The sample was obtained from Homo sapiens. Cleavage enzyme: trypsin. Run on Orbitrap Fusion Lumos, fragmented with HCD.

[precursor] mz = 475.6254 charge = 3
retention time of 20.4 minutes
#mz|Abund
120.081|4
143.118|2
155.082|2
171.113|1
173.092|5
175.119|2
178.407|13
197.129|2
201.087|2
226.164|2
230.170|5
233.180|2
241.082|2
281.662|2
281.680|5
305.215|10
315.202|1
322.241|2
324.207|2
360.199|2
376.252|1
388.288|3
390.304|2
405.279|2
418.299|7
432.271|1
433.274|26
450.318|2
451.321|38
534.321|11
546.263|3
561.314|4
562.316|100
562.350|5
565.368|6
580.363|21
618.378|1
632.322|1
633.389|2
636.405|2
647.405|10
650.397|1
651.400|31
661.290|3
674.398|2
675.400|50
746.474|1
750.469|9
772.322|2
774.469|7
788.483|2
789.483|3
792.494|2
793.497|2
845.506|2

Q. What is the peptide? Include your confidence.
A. [+304.2071]-QEIVAEK[+304.2071] (0.99)

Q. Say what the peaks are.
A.
internal VA-CO 143.118
internal VA 171.113
internal AE-CO 173.092
internal AE 201.087
y(1) 2+ 226.164
y(2)-H2O 2+ 281.680
intact tag 305.215
a(1) 405.279
b(1) 433.274
y(1) 451.321
a(2) 534.321
b(2) 562.316
y(2)-H2O 562.350
y(2) 580.363
y(3)-H2O 633.389
a(3) 647.405
y(3) 651.400
b(3) 675.400
a(4) 746.474
y(4) 750.469
b(4) 774.469
b(5) 845.506

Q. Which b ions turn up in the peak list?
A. b1, b2, b3, b4 and b5.

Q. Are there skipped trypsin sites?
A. None present.

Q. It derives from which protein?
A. Coronin-1C (CORO1C, Q9ULV4), residues 206 to 212.